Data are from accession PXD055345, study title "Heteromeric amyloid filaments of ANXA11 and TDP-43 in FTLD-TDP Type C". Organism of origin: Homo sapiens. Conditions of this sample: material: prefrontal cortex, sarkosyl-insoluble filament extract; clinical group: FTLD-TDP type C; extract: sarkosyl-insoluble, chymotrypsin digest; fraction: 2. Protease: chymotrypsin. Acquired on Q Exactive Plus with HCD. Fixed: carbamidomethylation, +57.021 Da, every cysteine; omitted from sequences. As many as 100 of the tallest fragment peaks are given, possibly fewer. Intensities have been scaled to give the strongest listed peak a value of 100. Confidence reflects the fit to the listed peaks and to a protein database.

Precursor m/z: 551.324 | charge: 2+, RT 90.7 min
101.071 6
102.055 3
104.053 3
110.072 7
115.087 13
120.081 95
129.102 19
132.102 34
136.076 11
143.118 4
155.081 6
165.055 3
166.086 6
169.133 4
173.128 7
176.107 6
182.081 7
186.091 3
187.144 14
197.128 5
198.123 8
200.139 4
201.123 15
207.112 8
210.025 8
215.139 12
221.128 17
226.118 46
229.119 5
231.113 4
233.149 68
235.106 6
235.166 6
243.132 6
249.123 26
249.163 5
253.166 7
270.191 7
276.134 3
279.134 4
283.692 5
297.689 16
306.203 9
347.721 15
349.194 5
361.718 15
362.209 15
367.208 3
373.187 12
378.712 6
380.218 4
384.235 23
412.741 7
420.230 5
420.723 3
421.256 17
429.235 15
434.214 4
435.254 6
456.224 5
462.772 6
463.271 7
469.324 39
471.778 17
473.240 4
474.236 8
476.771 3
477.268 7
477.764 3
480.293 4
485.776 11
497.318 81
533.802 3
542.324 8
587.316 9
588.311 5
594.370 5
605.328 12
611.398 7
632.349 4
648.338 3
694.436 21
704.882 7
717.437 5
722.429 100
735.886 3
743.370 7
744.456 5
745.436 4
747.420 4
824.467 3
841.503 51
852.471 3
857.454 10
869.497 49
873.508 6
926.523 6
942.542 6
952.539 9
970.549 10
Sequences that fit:
1. LRNIPQFTL	0.99
Monoisotopic mass: 1100.6342 Da
Matched intensity: 67%
Bond coverage: 7 of 8
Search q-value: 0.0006
Source protein: AFG1-like ATPase (AFG1L, Q8WV93)
Residues: 373-381
Taxon: Homo sapiens
Assignments:
  132.102 y1+
  233.149 y2+
  380.218 y3+
  605.328 y5+
  270.191 b2+
  384.235 b3+
  497.318 b4+
  249.163 b4++
  594.370 b5+
  297.689 b5++
  722.429 b6+
  361.718 b6++
  869.497 b7+
  435.254 b7++
  970.549 b8+
  485.776 b8++
  215.139 y2-H2O+
  362.209 y3-H2O+
  587.316 y5-H2O+
  253.166 b2-NH3+
  367.208 b3-NH3+
  480.293 b4-NH3+
  852.471 b7-NH3+
  952.539 b8-H2O+
  476.771 b8-H2O++
  469.324 a4+
  694.436 a6+
  841.503 a7+
  198.123 PQ-CO internal
  221.128 FT-CO internal
  226.118 PQ internal
  231.113 FT-H2O internal
  249.123 FT internal
  276.134 QF internal
  373.187 PQF internal
  474.236 PQFT internal
  101.071 imm. Q
  120.081 imm. F